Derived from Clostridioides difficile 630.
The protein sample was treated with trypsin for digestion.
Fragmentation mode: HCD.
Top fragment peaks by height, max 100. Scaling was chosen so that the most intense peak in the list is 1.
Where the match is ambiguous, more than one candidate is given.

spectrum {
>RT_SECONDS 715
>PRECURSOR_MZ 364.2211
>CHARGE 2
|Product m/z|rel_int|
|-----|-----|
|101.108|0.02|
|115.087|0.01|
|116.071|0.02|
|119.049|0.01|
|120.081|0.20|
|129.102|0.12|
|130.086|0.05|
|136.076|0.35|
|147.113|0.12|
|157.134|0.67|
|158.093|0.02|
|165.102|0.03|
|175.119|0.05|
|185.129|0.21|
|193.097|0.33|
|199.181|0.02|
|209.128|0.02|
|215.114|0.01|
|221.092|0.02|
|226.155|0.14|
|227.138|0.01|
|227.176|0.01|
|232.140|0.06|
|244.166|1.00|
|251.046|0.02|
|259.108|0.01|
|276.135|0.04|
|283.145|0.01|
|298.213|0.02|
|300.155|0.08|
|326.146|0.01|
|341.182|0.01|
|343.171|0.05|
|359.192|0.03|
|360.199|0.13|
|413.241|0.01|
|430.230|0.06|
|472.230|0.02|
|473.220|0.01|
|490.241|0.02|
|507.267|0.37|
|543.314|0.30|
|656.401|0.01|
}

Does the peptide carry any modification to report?
No, none.

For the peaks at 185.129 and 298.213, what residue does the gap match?
The spacing of 113.084 matches leucine or isoleucine (L/I), whose residue mass is 113.084.

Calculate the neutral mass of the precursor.
A neutral mass of 726.428 Da follows from (m/z − 1.00728) × 2.

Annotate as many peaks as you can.
147.113,y1
244.166,y2
359.192,y3
430.230,y4
543.314,y5
656.401,y6
185.129,b2
298.213,b3
129.102,y1-H2O
130.086,y1-NH3
226.155,y2-H2O
227.138,y2-NH3
341.182,y3-H2O
157.134,a2
199.181,int IL-CO
227.176,int IL
300.155,int LAD
413.241,int ILAD
101.108,imm. K

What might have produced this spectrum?
AILADPK 0.99

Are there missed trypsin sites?
Zero.